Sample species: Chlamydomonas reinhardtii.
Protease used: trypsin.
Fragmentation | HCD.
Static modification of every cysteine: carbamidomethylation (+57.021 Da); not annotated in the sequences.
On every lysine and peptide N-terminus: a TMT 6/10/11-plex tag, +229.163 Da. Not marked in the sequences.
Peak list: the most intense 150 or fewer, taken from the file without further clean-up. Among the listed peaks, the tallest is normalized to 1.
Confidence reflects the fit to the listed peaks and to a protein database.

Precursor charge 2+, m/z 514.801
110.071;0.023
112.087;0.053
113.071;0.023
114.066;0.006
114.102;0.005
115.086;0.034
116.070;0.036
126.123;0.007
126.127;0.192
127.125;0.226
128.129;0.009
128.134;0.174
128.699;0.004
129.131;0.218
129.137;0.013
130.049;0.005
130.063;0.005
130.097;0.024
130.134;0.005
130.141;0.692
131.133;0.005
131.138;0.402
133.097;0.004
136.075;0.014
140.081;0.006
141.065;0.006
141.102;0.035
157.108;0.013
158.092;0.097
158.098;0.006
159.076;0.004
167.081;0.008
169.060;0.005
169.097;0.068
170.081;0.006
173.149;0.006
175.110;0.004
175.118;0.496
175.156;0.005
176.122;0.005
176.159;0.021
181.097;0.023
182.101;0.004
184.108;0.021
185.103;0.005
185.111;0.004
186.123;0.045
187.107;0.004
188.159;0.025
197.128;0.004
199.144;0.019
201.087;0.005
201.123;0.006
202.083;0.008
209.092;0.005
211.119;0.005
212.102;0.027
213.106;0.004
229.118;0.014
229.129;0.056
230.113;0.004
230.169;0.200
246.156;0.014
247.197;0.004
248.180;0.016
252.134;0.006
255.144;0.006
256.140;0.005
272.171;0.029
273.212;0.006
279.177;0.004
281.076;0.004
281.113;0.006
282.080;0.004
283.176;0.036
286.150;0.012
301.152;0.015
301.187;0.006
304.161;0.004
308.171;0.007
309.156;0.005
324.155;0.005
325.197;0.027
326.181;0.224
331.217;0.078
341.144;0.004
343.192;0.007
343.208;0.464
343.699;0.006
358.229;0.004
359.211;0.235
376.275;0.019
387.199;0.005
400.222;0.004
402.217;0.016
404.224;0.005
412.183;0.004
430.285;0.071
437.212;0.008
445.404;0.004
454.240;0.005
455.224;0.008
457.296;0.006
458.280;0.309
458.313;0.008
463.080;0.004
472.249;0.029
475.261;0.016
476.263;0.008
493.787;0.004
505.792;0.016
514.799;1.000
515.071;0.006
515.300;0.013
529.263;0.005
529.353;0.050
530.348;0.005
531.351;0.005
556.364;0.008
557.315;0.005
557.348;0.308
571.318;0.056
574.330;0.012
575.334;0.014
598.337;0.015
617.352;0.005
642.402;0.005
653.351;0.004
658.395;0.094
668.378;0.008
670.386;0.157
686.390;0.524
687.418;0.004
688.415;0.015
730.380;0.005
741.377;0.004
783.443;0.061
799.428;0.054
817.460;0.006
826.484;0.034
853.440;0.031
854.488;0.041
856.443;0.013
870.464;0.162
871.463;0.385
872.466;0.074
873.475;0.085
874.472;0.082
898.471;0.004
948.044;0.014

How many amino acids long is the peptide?
It contains 7 residues.

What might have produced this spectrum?
* EVVEPAR [99%]

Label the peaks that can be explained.
514.799 precursor²⁺ | 130.141 tag reporter | 686.390 b4 | 175.118 y1 | 343.208 y3 | 131.138 tag reporter | 458.280 b2 | 557.348 b3 | 359.211 b1 | 127.125 tag reporter | 326.181 y3-NH3 | 129.131 tag reporter | 230.169 intact tag | 126.127 tag reporter | 128.134 tag reporter | 670.386 y6 | 158.092 y1-NH3 | 658.395 a4 | 331.217 a1 | 430.285 a2 | 169.097 PA internal | 783.443 b5 | 229.129 y2-NH3 | 571.318 y5 | 112.087 imm. R-NH3 | 529.353 a3 | 141.102 PA-CO internal | 472.249 y4 | 325.197 y3-H2O | 199.144 VV internal | 505.792 precursor-H2O²⁺ | 229.118 VE internal | 246.156 y2 | 157.108 y1-H2O | 129.137 tag reporter | 515.300 precursor²⁺+i | 128.129 tag reporter | 455.224 y4-NH3 | 668.378 b4-H2O | 126.123 tag reporter | 201.123 VE-CO internal | 454.240 y4-H2O | 131.133 tag reporter | 130.134 tag reporter | 176.122 y1+i

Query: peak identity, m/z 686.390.
The ion b4 accounts for m/z 686.390: the first 4 residues (EVVE), charge 1+.

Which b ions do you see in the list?
b1, b2, b3, b4 and b5.

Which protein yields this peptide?
Uncharacterized protein (CHLRE_17g734500v5, A8IW47), residues 144 to 150.

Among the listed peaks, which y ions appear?
y1, y2, y3, y4, y5 and y6.